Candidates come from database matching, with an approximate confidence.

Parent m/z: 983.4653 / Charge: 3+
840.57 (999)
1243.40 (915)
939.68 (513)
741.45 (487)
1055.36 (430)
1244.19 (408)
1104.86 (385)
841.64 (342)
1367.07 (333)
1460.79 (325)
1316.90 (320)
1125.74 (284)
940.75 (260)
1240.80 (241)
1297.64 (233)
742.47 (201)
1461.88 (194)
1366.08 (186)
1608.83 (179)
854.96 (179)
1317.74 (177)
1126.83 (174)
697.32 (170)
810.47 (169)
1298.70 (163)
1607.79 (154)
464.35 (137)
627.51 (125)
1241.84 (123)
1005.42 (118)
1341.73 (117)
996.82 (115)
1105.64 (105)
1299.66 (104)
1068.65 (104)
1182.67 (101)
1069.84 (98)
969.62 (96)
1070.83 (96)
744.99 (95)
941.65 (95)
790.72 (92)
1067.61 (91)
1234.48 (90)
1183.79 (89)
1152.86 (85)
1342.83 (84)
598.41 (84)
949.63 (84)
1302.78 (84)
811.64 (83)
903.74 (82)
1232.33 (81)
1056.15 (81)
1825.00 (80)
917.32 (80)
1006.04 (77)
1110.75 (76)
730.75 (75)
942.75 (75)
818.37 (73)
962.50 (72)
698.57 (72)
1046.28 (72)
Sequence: (-17.03)-QATNAEVLKEDDYFTDGEVVNYFVAK (almost certain)
PTMs: cyclisation to pyroglutamate on the N-terminus
Formula: C133H194N30O46
Precursor error: -0.8 ppm
Explained intensity: 74%
Bond coverage: 18 of 25
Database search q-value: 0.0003
Observed mass: 2947.374 Da
Peak identities: y4 464.35 | b6 598.41 | y5 627.51 | b7 697.32 | b13^2 730.75 | y6 741.45 | y6 13C 742.47 | y13^2 744.99 | b8 810.47 | b8 13C 811.64 | y7 840.57 | y7 13C 841.64 | b15^2 854.96 | b16-H2O^2 903.74 | y8 939.68 | y8 13C 940.75 | b18^2 1005.42 | b19-H2O^2 1046.28 | b19^2 1055.36 | b10 1067.61 | y9 1068.65 | b20^2 1104.86 | y10 1125.74 | b11 1182.67 | b11 13C 1183.79 | y11 or y21^2 1240.80 | b22^2 1243.40 | b12 1297.64 | b12 13C 1298.70 | b23^2 1316.90 | y12 1341.73 | y12 13C 1342.83 | b24^2 1366.08 | b13 1460.79 | b13 13C 1461.88 | b14 1607.79 | b14 13C 1608.83

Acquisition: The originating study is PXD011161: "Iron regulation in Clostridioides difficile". The sample material stems from Clostridioides difficile 050-P50-2011. Proteolysis: trypsin. Data were collected with CID fragmentation on LTQ Orbitrap Elite. Fragment tolerance: 0.5 m/z.